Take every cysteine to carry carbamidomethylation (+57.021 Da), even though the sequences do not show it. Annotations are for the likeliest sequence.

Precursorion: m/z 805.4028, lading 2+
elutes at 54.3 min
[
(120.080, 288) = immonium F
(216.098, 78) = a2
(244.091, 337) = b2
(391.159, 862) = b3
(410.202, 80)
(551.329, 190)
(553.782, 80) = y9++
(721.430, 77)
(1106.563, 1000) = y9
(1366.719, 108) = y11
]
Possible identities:
* NEFIPTNFDLFPR (confidence 0.90)
Mods: none
Mass error: -1.6 ppm
Cleavages seen: 3 of 12
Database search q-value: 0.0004
Precursor neutral mass: 1608.791 Da

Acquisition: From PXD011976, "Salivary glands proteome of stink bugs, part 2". Derived from Nezara viridula. Salivary gland proteomes of two phytophagous stink bugs, the invasive brown marmorated stink bug and the native southern green stink bug, were characterised by LC-MS/MS to compare salivary protein functions relevant to plant-insect interactions. This part of the dataset holds the southern green stink bug sample. Recorded for this sample: material: salivary glands; sex and stage: mature female; extract: soluble protein extract, trypsin digest. Protein cleavage by trypsin. Mass spectrometer: Q Exactive Plus.